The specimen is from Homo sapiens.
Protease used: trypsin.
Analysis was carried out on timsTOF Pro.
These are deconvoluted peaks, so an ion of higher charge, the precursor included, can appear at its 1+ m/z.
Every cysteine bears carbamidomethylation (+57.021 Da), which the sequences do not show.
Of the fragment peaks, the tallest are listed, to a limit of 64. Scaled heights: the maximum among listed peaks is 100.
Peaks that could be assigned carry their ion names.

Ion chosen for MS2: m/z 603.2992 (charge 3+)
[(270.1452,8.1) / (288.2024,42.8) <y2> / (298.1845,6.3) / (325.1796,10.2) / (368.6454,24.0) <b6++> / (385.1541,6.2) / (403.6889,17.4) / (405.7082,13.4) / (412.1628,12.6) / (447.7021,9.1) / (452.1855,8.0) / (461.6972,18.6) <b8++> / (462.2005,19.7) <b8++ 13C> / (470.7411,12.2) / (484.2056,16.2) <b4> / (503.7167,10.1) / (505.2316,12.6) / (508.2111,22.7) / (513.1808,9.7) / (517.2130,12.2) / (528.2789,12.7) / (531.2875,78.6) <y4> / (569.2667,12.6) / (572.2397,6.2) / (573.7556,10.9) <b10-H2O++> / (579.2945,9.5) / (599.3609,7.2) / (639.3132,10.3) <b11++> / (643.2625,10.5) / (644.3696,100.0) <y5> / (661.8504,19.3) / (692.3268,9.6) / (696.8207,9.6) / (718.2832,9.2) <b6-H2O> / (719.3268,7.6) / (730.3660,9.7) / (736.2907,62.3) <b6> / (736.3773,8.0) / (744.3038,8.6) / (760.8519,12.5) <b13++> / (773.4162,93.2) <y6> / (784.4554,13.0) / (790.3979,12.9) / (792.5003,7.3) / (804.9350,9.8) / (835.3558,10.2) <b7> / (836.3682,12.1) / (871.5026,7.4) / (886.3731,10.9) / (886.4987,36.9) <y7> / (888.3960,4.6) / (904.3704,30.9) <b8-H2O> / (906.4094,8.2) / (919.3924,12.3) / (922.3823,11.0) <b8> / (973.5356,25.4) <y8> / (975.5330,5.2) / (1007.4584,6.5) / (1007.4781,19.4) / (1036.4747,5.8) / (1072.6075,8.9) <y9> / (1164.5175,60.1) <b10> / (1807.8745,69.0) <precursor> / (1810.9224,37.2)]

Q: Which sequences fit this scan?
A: (pyro)-QDKEHDVSLEIQDLR
Match probability: 99%

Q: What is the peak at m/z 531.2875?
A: m/z 531.2875, ion y4, the last 4 residues (QDLR), charge 1+.

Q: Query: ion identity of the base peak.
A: m/z 644.3696 represents y5, namely the last 5 residues (IQDLR), charge 1+.